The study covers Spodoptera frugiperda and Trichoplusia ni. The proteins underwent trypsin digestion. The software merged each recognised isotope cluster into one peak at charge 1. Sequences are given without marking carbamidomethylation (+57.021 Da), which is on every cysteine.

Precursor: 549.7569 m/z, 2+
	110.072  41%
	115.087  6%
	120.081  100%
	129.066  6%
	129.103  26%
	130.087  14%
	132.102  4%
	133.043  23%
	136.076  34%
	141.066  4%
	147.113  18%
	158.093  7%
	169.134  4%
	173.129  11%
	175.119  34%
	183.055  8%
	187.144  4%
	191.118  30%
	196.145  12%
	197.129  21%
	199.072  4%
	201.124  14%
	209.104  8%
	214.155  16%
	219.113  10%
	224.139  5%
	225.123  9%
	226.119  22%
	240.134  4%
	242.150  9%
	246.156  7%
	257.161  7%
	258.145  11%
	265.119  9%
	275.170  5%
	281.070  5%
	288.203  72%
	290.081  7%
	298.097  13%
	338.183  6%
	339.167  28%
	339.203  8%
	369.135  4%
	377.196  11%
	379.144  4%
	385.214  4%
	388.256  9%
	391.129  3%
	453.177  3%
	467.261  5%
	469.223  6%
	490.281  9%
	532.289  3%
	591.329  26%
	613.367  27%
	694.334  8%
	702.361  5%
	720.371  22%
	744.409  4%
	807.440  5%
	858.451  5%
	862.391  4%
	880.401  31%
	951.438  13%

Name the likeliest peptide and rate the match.
FACETLMAR (99%)

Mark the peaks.
imm(F) 120.081
imm(C(cam)) 133.043
y1-NH3 158.093
y1 175.119
a2 191.118
b2 219.113
y2 246.156
y3 377.196
b3 379.144
internal-CET 391.129
y4 490.281
y5 591.329
y6-H2O 702.361
y6 720.371
y7-H2O 862.391
y7 880.401
y8 951.438

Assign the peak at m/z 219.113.
What appears at m/z 219.113 is b2, namely the first 2 residues (FA), charge 1+.

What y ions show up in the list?
y1, y2, y3, y4, y5, y6, y7 and y8.

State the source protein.
Complex I assembly factor ACAD9, mitochondrial (LOC118278532, A0A9R0DHK0, Spodoptera frugiperda), residues 496 to 504; the same sequence is also encoded elsewhere (other genes: 1).